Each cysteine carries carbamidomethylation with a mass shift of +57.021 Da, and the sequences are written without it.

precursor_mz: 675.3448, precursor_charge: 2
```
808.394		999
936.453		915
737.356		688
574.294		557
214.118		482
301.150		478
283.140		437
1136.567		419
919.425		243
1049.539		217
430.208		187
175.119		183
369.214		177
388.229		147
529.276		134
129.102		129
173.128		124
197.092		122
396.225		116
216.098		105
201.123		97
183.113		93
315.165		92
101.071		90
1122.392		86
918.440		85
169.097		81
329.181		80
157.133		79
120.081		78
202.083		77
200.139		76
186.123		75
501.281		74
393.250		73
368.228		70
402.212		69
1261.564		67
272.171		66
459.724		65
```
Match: VNSLQAYGEVNR
ID confidence: near certain
Close rivals: n/a
Error: +1.1 ppm; Matched intensity: 82%; Cleavages seen: 8 of 11; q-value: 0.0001; Protein: Translation initiation factor eIF2B subunit gamma (AXG93_3833s1210, A0A176VLP8); Organism: Marchantia polymorpha; Stretches of unproven order: V1-N2, G8-E9, V10-N11
Assigned peaks:
101.07	immonium Q
173.13	int SL-CO
175.12	y1
183.11	int SL-H2O
186.12	a2
197.09	b2-NH3
201.12	int SL
202.08	int NS
214.12	b2
283.14	b3-H2O
301.15	b3
315.17	int NSL
329.18	int SLQ
388.23	y3
396.23	b4-H2O
459.72	y8-H2O(2+)
574.29	y5
737.36	y6
808.39	y7
918.44	y8-H2O
919.43	y8-NH3
936.45	y8
1049.54	y9
1136.57	y10

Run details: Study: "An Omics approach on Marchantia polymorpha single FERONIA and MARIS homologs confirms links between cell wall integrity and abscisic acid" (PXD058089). Source species: Marchantia polymorpha. Recorded for this sample: run type: fraction series; material: thallus with rhizoids; pooled conditions: Tak-1, Tak-2, Mpfer-1, Mpmri-1; extract: strong cation exchange fractionation; fraction: SCX fraction 5. Proteolysis was carried out with trypsin. Spectra from Q Exactive Plus, fragmentation method HCD.